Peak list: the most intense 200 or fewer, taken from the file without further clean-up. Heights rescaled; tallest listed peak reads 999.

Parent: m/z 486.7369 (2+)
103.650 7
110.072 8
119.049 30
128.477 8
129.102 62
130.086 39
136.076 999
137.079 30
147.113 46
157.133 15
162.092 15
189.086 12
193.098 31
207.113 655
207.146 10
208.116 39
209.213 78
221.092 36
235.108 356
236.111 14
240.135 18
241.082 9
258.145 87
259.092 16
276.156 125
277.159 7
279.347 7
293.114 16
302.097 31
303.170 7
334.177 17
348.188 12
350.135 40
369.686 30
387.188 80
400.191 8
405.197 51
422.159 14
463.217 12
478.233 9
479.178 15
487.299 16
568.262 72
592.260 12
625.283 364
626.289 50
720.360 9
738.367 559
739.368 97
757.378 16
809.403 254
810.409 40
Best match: YALGYEEK
Estimated confidence: 99%
Next best: none found
Modifications: none
Monoisotopic mass: 971.4600 Da
Neutral mass: 971.459 Da
Order not fixed by the main ion series: none
Marked peaks: 129.102 = y1-H2O | 130.086 = y1-NH3 | 136.076 = Imm-Y | 137.079 = Imm-Y M+1 | 147.113 = y1 | 193.098 = int(GY-CO) | 207.113 = a2 | 208.116 = a2 M+1 | 221.092 = int(GY) | 235.108 = b2 | 236.111 = b2 M+1 | 241.082 = int(EE-H2O) | 258.145 = y2-H2O | 259.092 = int(EE) | 276.156 = y2 | 277.159 = y2 M+1 | 293.114 = int(YE) | 334.177 = int(LGY) | 348.188 = b3 | 350.135 = int(GYE) | 369.686 = y6²⁺ | 387.188 = y3-H2O | 405.197 = y3 | 422.159 = int(YEE) | 463.217 = int(LGYE) | 479.178 = int(GYEE) | 568.262 = y4 | 625.283 = y5 | 626.289 = y5 M+1 | 720.360 = y6-H2O | 738.367 = y6 | 739.368 = y6 M+1 | 809.403 = y7 | 810.409 = y7 M+1

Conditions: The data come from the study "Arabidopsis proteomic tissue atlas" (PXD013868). The biological source of the sample is Arabidopsis thaliana. Sample details: strain: Columbia-0; genotype: wild type. The digestion used trypsin. Spectra from Q Exactive HF, fragmentation method HCD.